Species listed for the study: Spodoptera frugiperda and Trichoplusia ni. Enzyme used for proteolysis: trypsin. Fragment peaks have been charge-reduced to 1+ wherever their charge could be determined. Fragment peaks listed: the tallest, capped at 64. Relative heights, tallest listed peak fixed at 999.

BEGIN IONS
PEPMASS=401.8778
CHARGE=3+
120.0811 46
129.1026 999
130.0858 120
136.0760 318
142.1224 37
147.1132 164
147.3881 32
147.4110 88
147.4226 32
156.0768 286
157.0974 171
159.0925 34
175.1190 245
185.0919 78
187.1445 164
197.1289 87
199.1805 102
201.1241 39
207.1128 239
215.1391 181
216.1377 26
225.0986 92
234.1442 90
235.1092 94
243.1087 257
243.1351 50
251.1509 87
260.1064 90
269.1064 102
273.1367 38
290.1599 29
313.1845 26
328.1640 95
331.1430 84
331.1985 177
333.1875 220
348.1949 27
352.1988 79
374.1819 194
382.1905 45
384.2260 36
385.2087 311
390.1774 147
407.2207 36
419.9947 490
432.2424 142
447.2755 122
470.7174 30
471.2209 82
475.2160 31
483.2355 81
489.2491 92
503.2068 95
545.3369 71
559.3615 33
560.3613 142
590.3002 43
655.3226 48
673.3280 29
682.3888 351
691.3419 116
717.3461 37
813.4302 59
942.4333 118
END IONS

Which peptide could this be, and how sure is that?
GVAYMHLTPSK (prob. 0.99)

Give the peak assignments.
y1 at 147.1132, y2 at 234.1442, y3 at 331.1985, y4 at 432.2424, y6 at 682.3888, y7 at 813.4302, y7++ at 407.2207, b2 at 157.0974, y1-NH3 at 130.0858, y2-H2O at 216.1377, y3-H2O at 313.1845, y6-NH3++ at 333.1875, a2 at 129.1026, internal HLT at 352.1988, internal MHL at 382.1905, internal MHLT at 483.2355, internal AYMH at 503.2068, imm Y at 136.0760

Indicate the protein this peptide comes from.
Uncharacterized protein LOC118267561 (LOC118267561, A0A9R0DNH6, Spodoptera frugiperda), residues 66 to 76; number of other genes with the same peptide: 2.

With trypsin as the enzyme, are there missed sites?
No, none.

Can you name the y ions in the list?
y1, y2, y3, y4, y6 and y7.